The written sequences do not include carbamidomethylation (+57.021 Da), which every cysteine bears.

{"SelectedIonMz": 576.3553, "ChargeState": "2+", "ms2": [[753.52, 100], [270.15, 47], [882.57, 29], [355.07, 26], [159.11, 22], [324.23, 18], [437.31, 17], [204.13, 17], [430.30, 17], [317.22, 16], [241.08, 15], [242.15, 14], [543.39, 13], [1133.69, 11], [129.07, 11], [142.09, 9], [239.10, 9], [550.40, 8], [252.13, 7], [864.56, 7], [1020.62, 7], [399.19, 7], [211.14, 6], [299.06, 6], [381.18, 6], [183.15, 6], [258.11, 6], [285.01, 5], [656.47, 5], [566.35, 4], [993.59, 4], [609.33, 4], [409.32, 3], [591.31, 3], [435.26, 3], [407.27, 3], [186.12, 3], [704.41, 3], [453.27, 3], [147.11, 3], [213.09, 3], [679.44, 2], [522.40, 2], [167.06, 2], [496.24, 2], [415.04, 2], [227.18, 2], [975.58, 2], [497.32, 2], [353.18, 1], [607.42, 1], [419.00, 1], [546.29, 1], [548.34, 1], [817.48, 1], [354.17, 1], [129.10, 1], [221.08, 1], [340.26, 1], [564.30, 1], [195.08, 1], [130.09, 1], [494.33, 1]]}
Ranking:
- [Formyl]-LQEPILLLGK 75%
Fragment ions: y1-H2O 129.10 | y1-NH3 130.09 | b1 142.09 | y1 147.11 | PI-CO internal 183.15 | y2-H2O 186.12 | y2 204.13 | PI internal 211.14 | IL internal 227.18 | a2 242.15 | b2-H2O 252.13 | QE internal 258.11 | b2 270.15 | y3 317.22 | PIL internal 324.23 | ILL internal 340.26 | b3-H2O 381.18 | b3 399.19 | y4 430.30 | PILL internal 437.31 | EPIL internal 453.27 | b4 496.24 | y5 543.39 | PILLL internal 550.40 | b5-H2O 591.31 | PILLLG internal 607.42 | b5 609.33 | y6 656.47 | b6-H2O 704.41 | y7 753.52 | b7-H2O 817.48 | y8-H2O 864.56 | y8 882.57 | y9-NH3 993.59

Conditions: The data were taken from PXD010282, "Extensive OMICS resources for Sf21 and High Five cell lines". The study covers Spodoptera frugiperda and Trichoplusia ni. The enzyme used for digestion was trypsin. Fragment m/z values are singly charged equivalents where a charge could be assigned, and as recorded otherwise.